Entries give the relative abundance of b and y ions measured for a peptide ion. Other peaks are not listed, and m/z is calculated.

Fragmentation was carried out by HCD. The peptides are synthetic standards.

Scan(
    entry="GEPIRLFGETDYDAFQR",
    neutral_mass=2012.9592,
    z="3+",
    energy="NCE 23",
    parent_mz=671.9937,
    ions=[
    (175.1190, 3.0, "y(1)"),
    (187.0713, 31.0, "b(2)"),
    (303.1775, 5.0, "y(2)"),
    (400.1903, 7.0, "y(6)++"),
    (407.2345, 11.0, "b(7)++"),
    (435.7452, 1.0, "b(8)++"),
    (450.2459, 12.0, "y(3)"),
    (500.2665, 4.0, "b(9)++"),
    (508.2276, 7.0, "y(8)++"),
    (521.2831, 17.0, "y(4)"),
    (550.7904, 4.0, "b(10)++"),
    (553.3093, 3.0, "b(5)"),
    (601.2596, 1.0, "y(10)++"),
    (608.3038, 8.0, "b(11)++"),
    (636.3100, 33.0, "y(5)"),
    (674.7938, 2.0, "y(11)++"),
    (689.8355, 6.0, "b(12)++"),
    (747.3490, 4.0, "b(13)++"),
    (782.8676, 2.0, "b(14)++"),
    (799.3734, 23.0, "y(6)"),
    (809.3864, 5.0, "y(13)++"),
    (813.4617, 11.0, "b(7)"),
    (865.9285, 4.0, "y(14)++"),
    (870.4832, 2.0, "b(8)"),
    (914.4548, 100.0, "y(15)++"),
    (999.5258, 7.0, "b(9)"),
    (1015.4479, 7.0, "y(8)"),
    (1100.5735, 2.0, "b(10)"),
    (1201.5120, 3.0, "y(10)"),
    (1215.6005, 5.0, "b(11)")
]
)

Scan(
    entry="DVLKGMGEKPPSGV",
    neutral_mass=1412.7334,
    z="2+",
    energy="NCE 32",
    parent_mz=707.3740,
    ions=[
    (118.0863, 2.0, "y(1)"),
    (215.1026, 33.0, "b(2)"),
    (262.1397, 2.0, "y(3)"),
    (328.1867, 9.0, "b(3)"),
    (359.1925, 11.0, "y(4)"),
    (456.2453, 100.0, "y(5)"),
    (513.3031, 7.0, "b(5)"),
    (528.2813, 3.0, "b(10)++"),
    (543.7842, 35.0, "y(11)++"),
    (584.3402, 10.0, "y(6)"),
    (600.3263, 14.0, "y(12)++"),
    (620.3237, 2.0, "b(12)++"),
    (644.3436, 5.0, "b(6)"),
    (648.8345, 2.0, "b(13)++"),
    (649.8605, 3.0, "y(13)++"),
    (701.3651, 1.0, "b(7)"),
    (713.3828, 2.0, "y(7)"),
    (770.4043, 12.0, "y(8)"),
    (830.4077, 2.0, "b(8)"),
    (901.4448, 6.0, "y(9)"),
    (958.4662, 39.0, "y(10)"),
    (1055.5554, 2.0, "b(10)"),
    (1086.5612, 11.0, "y(11)"),
    (1199.6453, 2.0, "y(12)")
]
)

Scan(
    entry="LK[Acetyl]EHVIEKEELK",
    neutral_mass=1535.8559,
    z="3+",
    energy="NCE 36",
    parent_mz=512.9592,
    ions=[
    (147.1128, 48.0, "y(1)"),
    (260.1969, 54.0, "y(2)"),
    (275.6528, 18.0, "b(4)++"),
    (284.1969, 33.0, "b(2)"),
    (323.6921, 4.0, "y(5)++"),
    (325.1870, 10.0, "b(5)++"),
    (381.7291, 2.0, "b(6)++"),
    (388.2134, 2.0, "y(6)++"),
    (389.2395, 14.0, "y(3)"),
    (413.2395, 17.0, "b(3)"),
    (444.7555, 8.0, "y(7)++"),
    (446.2504, 3.0, "b(7)++"),
    (494.2897, 5.0, "y(8)++"),
    (510.2979, 1.0, "b(8)++"),
    (518.2820, 33.0, "y(4)"),
    (550.2984, 84.0, "b(4)"),
    (562.8192, 44.0, "y(9)++"),
    (574.8192, 9.0, "b(9)++"),
    (627.3405, 30.0, "y(10)++"),
    (639.3405, 21.0, "b(10)++"),
    (646.3770, 37.0, "y(5)"),
    (649.3668, 56.0, "b(5)"),
    (695.8824, 2.0, "b(11)++"),
    (712.3932, 100.0, "y(11)++"),
    (762.4509, 14.0, "b(6)"),
    (775.4196, 49.0, "y(6)"),
    (888.5037, 58.0, "y(7)"),
    (891.4935, 15.0, "b(7)"),
    (987.5721, 29.0, "y(8)"),
    (1019.5884, 2.0, "b(8)"),
    (1124.6310, 6.0, "y(9)"),
    (1277.6736, 4.0, "b(10)")
]
)

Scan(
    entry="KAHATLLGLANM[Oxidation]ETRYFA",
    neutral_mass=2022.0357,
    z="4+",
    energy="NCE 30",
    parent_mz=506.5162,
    ions=[
    (200.1394, 2.0, "b(2)"),
    (204.6213, 2.0, "b(4)++"),
    (237.1234, 32.0, "y(2)"),
    (255.1452, 12.0, "b(5)++"),
    (311.6872, 38.0, "b(6)++"),
    (337.1983, 8.0, "b(3)"),
    (364.2171, 2.0, "b(11)+++"),
    (368.2292, 62.0, "b(7)++"),
    (396.7400, 50.0, "b(8)++"),
    (408.2354, 7.0, "b(4)"),
    (413.2289, 16.0, "b(12)+++"),
    (453.2820, 100.0, "b(9)++"),
    (467.2104, 10.0, "y(7)++"),
    (488.8005, 74.0, "b(10)++"),
    (509.2831, 16.0, "b(5)"),
    (524.2318, 3.0, "y(8)++"),
    (541.9594, 19.0, "b(15)+++"),
    (545.8220, 53.0, "b(11)++"),
    (556.2878, 20.0, "y(4)"),
    (619.3397, 14.0, "b(12)++"),
    (622.3671, 39.0, "b(6)"),
    (657.3355, 85.0, "y(5)"),
    (683.8610, 3.0, "b(13)++"),
    (735.4512, 15.0, "b(7)"),
    (786.3781, 62.0, "y(6)"),
    (792.4727, 42.0, "b(8)"),
    (812.4354, 21.0, "b(15)++"),
    (893.9670, 12.0, "b(16)++"),
    (905.5567, 13.0, "b(9)"),
    (933.4135, 9.0, "y(7)"),
    (976.5938, 10.0, "b(10)"),
    (1047.4564, 4.0, "y(8)")
]
)

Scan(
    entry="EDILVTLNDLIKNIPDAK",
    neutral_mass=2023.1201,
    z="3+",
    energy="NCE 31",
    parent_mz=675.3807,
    ions=[
    (147.1128, 6.0, "y(1)"),
    (245.0768, 60.0, "b(2)"),
    (329.1819, 3.0, "y(6)++"),
    (358.1609, 44.0, "b(3)"),
    (449.7715, 2.0, "y(8)++"),
    (471.2449, 14.0, "b(4)"),
    (506.3135, 2.0, "y(9)++"),
    (563.8270, 2.0, "y(10)++"),
    (570.3134, 6.0, "b(5)"),
    (620.8484, 24.0, "y(11)++"),
    (657.3566, 2.0, "y(6)"),
    (677.3904, 26.0, "y(12)++"),
    (727.9143, 100.0, "y(13)++"),
    (777.4485, 87.0, "y(14)++"),
    (785.4516, 56.0, "y(7)"),
    (833.9905, 41.0, "y(15)++"),
    (890.5326, 8.0, "y(16)++"),
    (898.5356, 41.0, "y(8)"),
    (1011.6197, 14.0, "y(9)"),
    (1126.6466, 15.0, "y(10)"),
    (1240.6896, 18.0, "y(11)"),
    (1353.7737, 4.0, "y(12)"),
    (1454.8213, 4.0, "y(13)")
]
)

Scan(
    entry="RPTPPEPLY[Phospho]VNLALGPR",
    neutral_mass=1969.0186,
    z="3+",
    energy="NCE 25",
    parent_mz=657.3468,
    ions=[
    (254.1611, 10.0, "b(2)"),
    (272.1717, 4.0, "y(2)"),
    (329.1932, 30.0, "y(3)"),
    (339.6821, 4.0, "b(6)++"),
    (355.2088, 9.0, "b(3)"),
    (388.2085, 15.0, "b(7)++"),
    (442.2773, 25.0, "y(4)"),
    (444.7505, 6.0, "b(8)++"),
    (513.3143, 35.0, "y(5)"),
    (566.2654, 46.0, "b(9)++"),
    (615.7996, 17.0, "b(10)++"),
    (626.3984, 16.0, "y(6)"),
    (646.8417, 99.0, "y(11)++"),
    (672.8210, 36.0, "b(11)++"),
    (678.3569, 100.0, "b(6)"),
    (711.3630, 6.0, "y(12)++"),
    (729.3630, 25.0, "b(12)++"),
    (740.4413, 38.0, "y(7)"),
    (764.8816, 12.0, "b(13)++"),
    (808.4158, 5.0, "y(14)++"),
    (839.5098, 22.0, "y(8)"),
    (888.4938, 23.0, "b(8)"),
    (1082.5394, 19.0, "y(9)"),
    (1131.5234, 11.0, "b(9)")
]
)

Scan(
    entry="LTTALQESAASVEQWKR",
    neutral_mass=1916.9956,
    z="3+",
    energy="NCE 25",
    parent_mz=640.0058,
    ions=[
    (175.1190, 6.0, "y(1)"),
    (215.1390, 26.0, "b(2)"),
    (303.2139, 1.0, "y(2)"),
    (316.1867, 2.0, "b(3)"),
    (387.2238, 6.0, "b(4)"),
    (466.7511, 2.0, "y(7)++"),
    (489.2932, 2.0, "y(3)"),
    (500.3079, 2.0, "b(5)"),
    (502.2696, 1.0, "y(8)++"),
    (581.3042, 6.0, "y(10)++"),
    (617.3518, 3.0, "y(4)"),
    (645.8255, 21.0, "y(11)++"),
    (709.8548, 42.0, "y(12)++"),
    (746.3944, 4.0, "y(5)"),
    (766.3968, 43.0, "y(13)++"),
    (801.9153, 34.0, "y(14)++"),
    (844.4411, 4.0, "b(8)"),
    (845.4628, 2.0, "y(6)"),
    (852.4392, 100.0, "y(15)++"),
    (902.9630, 27.0, "y(16)++"),
    (915.4782, 1.0, "b(9)"),
    (932.4948, 4.0, "y(7)"),
    (1003.5320, 6.0, "y(8)"),
    (1074.5691, 2.0, "y(9)"),
    (1161.6011, 3.0, "y(10)"),
    (1290.6437, 2.0, "y(11)"),
    (1418.7023, 1.0, "y(12)")
]
)

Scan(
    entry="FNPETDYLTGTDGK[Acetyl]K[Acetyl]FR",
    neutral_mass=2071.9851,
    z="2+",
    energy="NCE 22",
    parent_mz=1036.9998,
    ions=[
    (175.1190, 5.0, "y(1)"),
    (262.1186, 6.0, "b(2)"),
    (322.1874, 7.0, "y(2)"),
    (488.2140, 4.0, "b(4)"),
    (492.2929, 8.0, "y(3)"),
    (589.2617, 3.0, "b(5)"),
    (662.3984, 1.0, "y(4)"),
    (704.2886, 5.0, "b(6)"),
    (834.4468, 10.0, "y(6)"),
    (867.3519, 10.0, "b(7)"),
    (906.4442, 100.0, "y(15)++"),
    (935.4945, 8.0, "y(7)"),
    (980.4360, 17.0, "b(8)"),
    (992.5160, 36.0, "y(8)"),
    (1081.4836, 11.0, "b(9)"),
    (1093.5636, 39.0, "y(9)"),
    (1138.5051, 2.0, "b(10)"),
    (1206.6477, 17.0, "y(10)"),
    (1239.5529, 2.0, "b(11)"),
    (1354.5797, 2.0, "b(12)"),
    (1369.7111, 8.0, "y(11)"),
    (1484.7380, 6.0, "y(12)"),
    (1585.7856, 7.0, "y(13)"),
    (1811.8810, 2.0, "y(15)")
]
)

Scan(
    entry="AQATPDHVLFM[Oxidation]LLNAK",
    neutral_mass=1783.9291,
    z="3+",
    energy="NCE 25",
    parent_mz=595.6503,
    ions=[
    (147.1128, 2.0, "y(1)"),
    (200.1030, 53.0, "b(2)"),
    (218.1499, 2.0, "y(2)"),
    (271.1401, 11.0, "b(3)"),
    (332.1928, 4.0, "y(3)"),
    (361.1668, 1.0, "b(7)++"),
    (372.1878, 4.0, "b(4)"),
    (410.7010, 2.0, "b(8)++"),
    (426.7360, 2.0, "y(7)++"),
    (445.2769, 3.0, "y(4)"),
    (467.2431, 1.0, "b(9)++"),
    (558.3610, 4.0, "y(5)"),
    (601.3417, 5.0, "y(10)++"),
    (705.3964, 5.0, "y(6)"),
    (707.3816, 42.0, "y(12)++"),
    (757.9054, 30.0, "y(13)++"),
    (793.4240, 100.0, "y(14)++"),
    (852.4648, 9.0, "y(7)"),
    (933.4789, 1.0, "b(9)"),
    (965.5488, 10.0, "y(8)"),
    (1064.6173, 2.0, "y(9)")
]
)

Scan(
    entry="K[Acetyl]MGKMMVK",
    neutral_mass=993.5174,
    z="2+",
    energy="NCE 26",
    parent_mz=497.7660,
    ions=[
    (147.1128, 61.0, "y(1)"),
    (246.1812, 18.0, "y(2)"),
    (302.1533, 24.0, "b(2)"),
    (359.1747, 5.0, "b(3)"),
    (375.1790, 5.0, "b(6)++"),
    (377.2217, 8.0, "y(3)"),
    (412.7132, 4.0, "y(7)++"),
    (424.7132, 3.0, "b(7)++"),
    (487.2697, 5.0, "b(4)"),
    (508.2622, 12.0, "y(4)"),
    (618.3102, 10.0, "b(5)"),
    (636.3572, 4.0, "y(5)"),
    (693.3786, 100.0, "y(6)"),
    (749.3507, 37.0, "b(6)"),
    (824.4191, 38.0, "y(7)"),
    (848.4191, 62.0, "b(7)")
]
)

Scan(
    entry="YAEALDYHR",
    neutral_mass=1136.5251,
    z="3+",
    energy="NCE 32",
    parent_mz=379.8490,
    ions=[
    (156.5926, 7.0, "y(2)++"),
    (175.1190, 56.0, "y(1)"),
    (235.1077, 17.0, "b(2)"),
    (238.1242, 20.0, "y(3)++"),
    (295.6377, 12.0, "y(4)++"),
    (312.1779, 40.0, "y(2)"),
    (352.1797, 16.0, "y(5)++"),
    (364.1503, 5.0, "b(3)"),
    (387.6983, 8.0, "y(6)++"),
    (435.1874, 2.0, "b(4)"),
    (452.2196, 1.0, "y(7)++"),
    (475.2412, 91.0, "y(3)"),
    (590.2681, 100.0, "y(4)"),
    (703.3522, 45.0, "y(5)"),
    (774.3893, 55.0, "y(6)"),
    (903.4319, 5.0, "y(7)")
]
)

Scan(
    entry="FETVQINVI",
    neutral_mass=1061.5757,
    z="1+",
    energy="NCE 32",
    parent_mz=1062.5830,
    ions=[
    (277.1183, 75.3, "b(2)"),
    (378.1660, 100.0, "b(3)"),
    (477.2344, 28.1, "b(4)"),
    (605.2930, 59.6, "b(5)"),
    (718.3770, 21.4, "b(6)"),
    (832.4199, 14.6, "b(7)"),
    (931.4883, 28.1, "b(8)")
]
)